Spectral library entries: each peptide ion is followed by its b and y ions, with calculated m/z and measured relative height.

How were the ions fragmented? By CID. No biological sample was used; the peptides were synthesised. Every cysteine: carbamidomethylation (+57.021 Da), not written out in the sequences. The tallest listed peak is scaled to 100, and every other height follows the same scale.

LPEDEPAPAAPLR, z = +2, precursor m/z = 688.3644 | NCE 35
211.144,1.0 b2
312.695,2.0 y6++
340.187,4.0 b3
385.256,14.0 y3
396.740,1.0 y8++
455.214,10.0 b4
456.293,8.0 y4
527.330,2.0 y5
584.256,36.0 b5
624.383,33.0 y6
631.822,61.0 y12++
695.420,4.0 y7
752.346,10.0 b7
792.473,100.0 y8
920.436,2.0 b9
921.515,18.0 y9
991.473,7.0 b10
1036.542,15.0 y10
1165.585,9.0 y11
1201.610,1.0 b12

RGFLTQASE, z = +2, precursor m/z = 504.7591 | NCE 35
148.060,10.0 y1
235.092,44.0 y2
288.169,9.0 b5++
306.130,16.0 y3
352.198,3.0 b6++
361.198,4.0 b3
387.716,25.0 b7++
431.233,61.0 b8++
434.188,18.0 y4
474.282,27.0 b4
535.236,25.0 y5
575.330,22.0 b5
648.320,4.0 y6
703.389,43.0 b6
774.426,100.0 b7
795.388,2.0 y7
861.458,78.0 b8

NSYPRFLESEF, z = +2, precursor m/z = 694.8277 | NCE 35
202.082,2.0 b2
295.129,4.0 y2
365.146,41.0 b3
382.161,13.0 y3
383.188,3.0 b6++
462.198,2.0 b4
504.251,7.0 b8++
511.203,14.0 y4
512.759,4.0 y8++
547.767,10.0 b9++
594.290,33.0 y9++
612.288,100.0 b10++
618.299,7.0 b5
624.288,4.0 y5
637.806,5.0 y10++
765.368,5.0 b6
771.356,4.0 y6
878.452,29.0 b7
927.457,3.0 y7
1007.495,47.0 b8
1024.510,87.0 y8
1094.526,18.0 b9
1187.573,12.0 y9
1223.569,14.0 b10

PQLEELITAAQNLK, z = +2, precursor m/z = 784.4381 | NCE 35
226.119,7.0 b2
260.197,1.0 y2
339.203,15.0 b3
374.240,7.0 y3
468.245,20.0 b4
486.298,2.0 y9++
502.298,13.0 y4
573.336,42.0 y5
597.288,18.0 b5
644.373,40.0 y6
710.372,37.0 b6
735.912,2.0 y13++
745.420,100.0 y7
823.456,29.0 b7
858.504,64.0 y8
924.504,15.0 b8
971.588,37.0 y9
995.541,13.0 b9
1066.578,9.0 b10
1100.631,34.0 y10
1194.636,6.0 b11
1229.674,29.0 y11
1308.679,3.0 b12
1342.758,46.0 y12
1421.763,4.0 b13

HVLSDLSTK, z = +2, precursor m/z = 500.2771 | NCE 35
237.135,35.0 b2
248.160,2.0 y2
333.184,1.0 b6++
335.193,2.0 y3
350.219,3.0 b3
448.277,25.0 y4
552.278,22.0 b5
563.304,1.0 y5
650.336,11.0 y6
665.362,3.0 b6
752.394,2.0 b7
763.420,100.0 y7
853.441,2.0 b8
862.488,18.0 y8

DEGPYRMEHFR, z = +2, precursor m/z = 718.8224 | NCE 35
322.187,1.0 y2
459.246,9.0 y3
558.232,2.0 b9++
568.277,1.0 y8++
588.289,6.0 y4
596.788,68.0 y9++
631.767,3.0 b10++
661.309,100.0 y10++
978.399,8.0 b8
1115.458,2.0 b9
1262.526,3.0 b10

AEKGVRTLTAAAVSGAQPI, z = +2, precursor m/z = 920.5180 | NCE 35
485.272,2.0 y5
514.298,3.0 b10++
572.304,4.0 y6
585.336,5.0 b12++
634.870,6.0 b13++
641.373,2.0 b6
671.372,3.0 y7
678.386,4.0 y14++
706.896,8.0 b15++
742.421,14.0 b7
806.444,100.0 b17++
813.446,2.0 y9
820.478,5.0 y17++
854.971,4.0 b18++
855.505,7.0 b8
884.484,1.0 y10
884.999,1.0 y18++
956.552,3.0 b9
1027.589,9.0 b10
1098.627,12.0 b11
1169.664,12.0 b12
1268.732,29.0 b13
1355.764,6.0 y14
1412.786,2.0 b15
1483.823,11.0 b16
1511.854,2.0 y16
1611.881,18.0 b17

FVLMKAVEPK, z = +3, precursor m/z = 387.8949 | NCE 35
244.166,5.0 y2
247.144,12.0 b2
360.228,1.0 b3
373.208,1.0 y3
401.728,4.0 y7++
458.270,100.0 y8++
459.760,2.0 b8++
507.804,9.0 y9++
543.314,2.0 y5